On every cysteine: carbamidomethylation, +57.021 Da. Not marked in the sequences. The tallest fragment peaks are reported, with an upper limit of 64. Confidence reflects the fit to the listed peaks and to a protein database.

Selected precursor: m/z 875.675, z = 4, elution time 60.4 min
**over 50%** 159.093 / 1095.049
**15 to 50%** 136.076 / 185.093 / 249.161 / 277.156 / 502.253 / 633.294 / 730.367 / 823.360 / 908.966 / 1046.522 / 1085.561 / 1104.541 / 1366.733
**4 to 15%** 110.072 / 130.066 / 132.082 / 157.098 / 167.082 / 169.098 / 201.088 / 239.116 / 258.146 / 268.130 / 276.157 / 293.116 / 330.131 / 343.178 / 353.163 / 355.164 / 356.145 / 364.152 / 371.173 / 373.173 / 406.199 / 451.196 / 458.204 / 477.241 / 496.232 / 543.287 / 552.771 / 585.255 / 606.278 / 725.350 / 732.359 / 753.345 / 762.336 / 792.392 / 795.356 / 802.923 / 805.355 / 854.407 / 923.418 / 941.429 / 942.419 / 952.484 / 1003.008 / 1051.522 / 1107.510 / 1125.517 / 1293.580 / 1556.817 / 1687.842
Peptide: LYEAEFTSPSWPSTSPDTHPALPLLEMPEEK (0.99)
Chemical formula: C159H235N35O52S
Cleavages seen: 19 of 30
Explained peaks: [(276.157, "y2"), (502.253, "y4"), (633.294, "y5"), (762.336, "y6"), (1085.561, "y9"), (543.287, "y9(2+)"), (1366.733, "y12"), (802.923, "y14(2+)"), (908.966, "y16(2+)"), (952.484, "y17(2+)"), (1003.008, "y18(2+)"), (1046.522, "y19(2+)"), (1095.049, "y20(2+)"), (730.367, "y20(3+)"), (792.392, "y21(3+)"), (277.156, "b2"), (406.199, "b3"), (477.241, "b4"), (606.278, "b5"), (753.345, "b6"), (941.429, "b8"), (1125.517, "b10"), (258.146, "y2-H2O"), (923.418, "b8-H2O"), (1107.510, "b10-H2O"), (1293.580, "b11-H2O"), (249.161, "a2"), (725.350, "a6"), (157.098, "internal SP-CO"), (167.082, "internal SP-H2O"), (169.098, "internal PA"), (185.093, "internal SP"), (201.088, "internal EA"), (239.116, "internal TH"), (293.116, "internal YE"), (330.131, "internal EAE"), (353.163, "internal PSW-H2O"), (356.145, "internal PEE"), (364.152, "internal YEA"), (371.173, "internal PSW"), (373.173, "internal TSPS"), (451.196, "internal PDTH"), (458.204, "internal SPSW"), (585.255, "internal PSTSPD"), (110.072, "Imm-H"), (136.076, "Imm-Y"), (159.093, "Imm-W")]

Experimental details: Taxon: Homo sapiens. The peptides result from digestion with trypsin. The fragments were produced by HCD.